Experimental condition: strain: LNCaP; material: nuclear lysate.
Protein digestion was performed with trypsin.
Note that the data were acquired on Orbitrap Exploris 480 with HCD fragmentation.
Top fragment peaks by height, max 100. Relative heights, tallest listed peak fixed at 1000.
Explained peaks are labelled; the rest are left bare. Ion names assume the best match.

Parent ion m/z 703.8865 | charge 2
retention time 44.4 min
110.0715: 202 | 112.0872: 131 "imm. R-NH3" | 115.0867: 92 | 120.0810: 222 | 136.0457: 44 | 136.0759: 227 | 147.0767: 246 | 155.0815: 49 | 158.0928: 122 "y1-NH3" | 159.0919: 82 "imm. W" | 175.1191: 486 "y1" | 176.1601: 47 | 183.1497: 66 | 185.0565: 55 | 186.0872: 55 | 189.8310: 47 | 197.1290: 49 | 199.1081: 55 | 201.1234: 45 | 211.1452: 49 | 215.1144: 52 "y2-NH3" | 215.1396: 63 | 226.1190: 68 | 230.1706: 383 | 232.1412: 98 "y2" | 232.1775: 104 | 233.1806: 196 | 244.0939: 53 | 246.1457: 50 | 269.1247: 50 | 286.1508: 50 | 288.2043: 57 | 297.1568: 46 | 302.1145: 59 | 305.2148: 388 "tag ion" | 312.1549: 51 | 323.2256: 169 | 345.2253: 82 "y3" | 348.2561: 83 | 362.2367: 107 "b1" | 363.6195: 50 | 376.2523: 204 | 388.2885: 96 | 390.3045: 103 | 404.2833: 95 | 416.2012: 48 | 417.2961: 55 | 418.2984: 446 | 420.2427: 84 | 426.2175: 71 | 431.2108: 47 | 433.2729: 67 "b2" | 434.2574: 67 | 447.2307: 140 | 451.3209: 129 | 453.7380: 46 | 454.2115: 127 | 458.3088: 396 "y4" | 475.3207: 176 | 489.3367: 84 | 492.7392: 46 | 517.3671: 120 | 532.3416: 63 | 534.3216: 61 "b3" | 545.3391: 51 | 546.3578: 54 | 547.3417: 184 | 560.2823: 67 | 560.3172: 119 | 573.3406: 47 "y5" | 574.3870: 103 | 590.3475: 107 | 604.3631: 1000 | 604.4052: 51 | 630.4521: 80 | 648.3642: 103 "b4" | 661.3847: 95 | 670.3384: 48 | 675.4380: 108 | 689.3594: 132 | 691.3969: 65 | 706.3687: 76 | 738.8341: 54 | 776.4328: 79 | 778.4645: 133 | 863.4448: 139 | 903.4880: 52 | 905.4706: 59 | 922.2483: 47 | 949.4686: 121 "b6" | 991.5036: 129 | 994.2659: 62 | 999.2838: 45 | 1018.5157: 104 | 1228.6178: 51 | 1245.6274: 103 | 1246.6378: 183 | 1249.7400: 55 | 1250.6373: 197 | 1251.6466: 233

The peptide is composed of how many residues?
10 residues in total.

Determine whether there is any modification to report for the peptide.
Yes, it is modified: a TMTpro tag on the N-terminus.

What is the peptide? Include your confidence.
#1 [TMTpro]-GATNWDLIGR, probability 99%

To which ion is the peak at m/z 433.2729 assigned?
At m/z 433.2729 the ion is b2, which denotes the first 2 residues (GA), charge 1+.

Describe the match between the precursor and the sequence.
The error is -3.8 ppm relative to the theoretical m/z of 703.8892.